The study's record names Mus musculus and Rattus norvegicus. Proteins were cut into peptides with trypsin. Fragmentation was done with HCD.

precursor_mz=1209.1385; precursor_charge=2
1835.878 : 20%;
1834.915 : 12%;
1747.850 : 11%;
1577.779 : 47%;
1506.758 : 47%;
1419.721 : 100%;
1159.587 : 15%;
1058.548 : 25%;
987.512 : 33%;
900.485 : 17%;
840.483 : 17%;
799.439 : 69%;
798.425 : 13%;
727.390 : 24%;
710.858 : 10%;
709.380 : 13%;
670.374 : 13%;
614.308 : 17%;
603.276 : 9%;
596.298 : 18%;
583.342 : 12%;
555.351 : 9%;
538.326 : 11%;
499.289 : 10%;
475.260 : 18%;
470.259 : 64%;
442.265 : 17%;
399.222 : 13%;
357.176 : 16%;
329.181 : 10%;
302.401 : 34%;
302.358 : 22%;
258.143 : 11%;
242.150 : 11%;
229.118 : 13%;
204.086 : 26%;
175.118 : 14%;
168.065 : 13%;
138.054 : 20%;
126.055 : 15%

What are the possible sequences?
DLLGAISGIASPYTASTPNINSVR
How sure: very high

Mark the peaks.
y1 at 175.118, y4 at 475.260, y7 at 799.439, y8 at 900.485, y9 at 987.512, y10 at 1058.548, y11 at 1159.587, y13 at 1419.721, y14 at 1506.758, y15 at 1577.779, y18 at 1834.915, b2 at 229.118, b4 at 399.222, b5 at 470.259, b6 at 583.342, b7 at 670.374, b8 at 727.390, b9 at 840.483, b8-H2O at 709.380, a5 at 442.265, a6 at 555.351, int. LGA at 242.150, int. ISG at 258.143, int. GAIS at 329.181, int. ASTP at 357.176

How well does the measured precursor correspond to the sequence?
Against the calculated m/z of 1209.1372, the error is +1.1 ppm.

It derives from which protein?
Dedicator of cytokinesis protein 9 (Dock9, Q8BIK4, Mus musculus), residues 1234 to 1257; the same sequence is also encoded elsewhere (other genes: 1).

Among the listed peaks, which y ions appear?
y1, y4, y7, y8, y9, y10, y11, y13, y14, y15 and y18.